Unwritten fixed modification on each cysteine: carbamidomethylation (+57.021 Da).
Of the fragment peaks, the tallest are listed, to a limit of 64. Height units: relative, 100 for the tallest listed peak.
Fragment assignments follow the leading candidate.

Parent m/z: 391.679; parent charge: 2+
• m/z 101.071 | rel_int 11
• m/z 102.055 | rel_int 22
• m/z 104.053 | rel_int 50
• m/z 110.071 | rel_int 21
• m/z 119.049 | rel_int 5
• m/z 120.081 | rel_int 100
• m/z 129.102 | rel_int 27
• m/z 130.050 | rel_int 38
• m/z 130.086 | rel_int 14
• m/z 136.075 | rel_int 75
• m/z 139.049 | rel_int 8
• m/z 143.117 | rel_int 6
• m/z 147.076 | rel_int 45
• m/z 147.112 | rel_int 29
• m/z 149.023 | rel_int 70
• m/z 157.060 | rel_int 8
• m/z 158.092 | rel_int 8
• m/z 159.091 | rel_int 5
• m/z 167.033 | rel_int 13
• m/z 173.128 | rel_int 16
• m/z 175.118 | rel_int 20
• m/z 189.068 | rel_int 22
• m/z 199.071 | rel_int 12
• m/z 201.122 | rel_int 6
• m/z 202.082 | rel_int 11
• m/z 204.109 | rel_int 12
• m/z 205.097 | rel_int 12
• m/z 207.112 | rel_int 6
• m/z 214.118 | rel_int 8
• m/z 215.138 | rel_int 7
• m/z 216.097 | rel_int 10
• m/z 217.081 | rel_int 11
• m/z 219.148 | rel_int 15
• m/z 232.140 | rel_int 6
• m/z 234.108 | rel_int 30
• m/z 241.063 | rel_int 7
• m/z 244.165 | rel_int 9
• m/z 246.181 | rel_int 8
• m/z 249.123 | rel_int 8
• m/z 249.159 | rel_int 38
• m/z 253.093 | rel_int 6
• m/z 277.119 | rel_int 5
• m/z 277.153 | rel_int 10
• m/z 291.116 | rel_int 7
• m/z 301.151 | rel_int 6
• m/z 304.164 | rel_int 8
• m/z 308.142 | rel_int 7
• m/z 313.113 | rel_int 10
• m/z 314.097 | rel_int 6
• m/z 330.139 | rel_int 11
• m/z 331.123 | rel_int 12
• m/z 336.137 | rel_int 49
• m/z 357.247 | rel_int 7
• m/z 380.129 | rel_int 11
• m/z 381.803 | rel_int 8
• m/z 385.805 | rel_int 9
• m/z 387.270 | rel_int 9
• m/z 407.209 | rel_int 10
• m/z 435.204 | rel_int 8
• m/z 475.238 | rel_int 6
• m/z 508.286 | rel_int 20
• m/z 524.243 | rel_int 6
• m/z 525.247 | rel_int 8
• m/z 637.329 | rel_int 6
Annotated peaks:
ion	m/z
imm(F)	120.081
imm(M)	104.053
b3	336.137
y1	147.076
y1-NH3	130.050
y2	234.108
b2	189.068
y3-NH3	331.123
y2-NH3	217.081
y3-H2O	330.139
imm(Q)	101.071
y2-H2O	216.097
a4	407.209
GFV internal	304.164
b4	435.204
a3	308.142
VNS internal	301.151
Peptide call: MGFVNSQ, probability 0.95
PTMs: none
Calculated mass: 781.3429 Da
Share of listed intensity explained: 40%
Observed mass: 781.343 Da
Residues the ladder does not order: M1-G2

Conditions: Sample from Actinia fragacea. Sample conditions: material: nematocysts; extract: SDT buffer protein extract, trypsin digest. Peptides were generated by digestion with trypsin. Acquired on Q Exactive HF.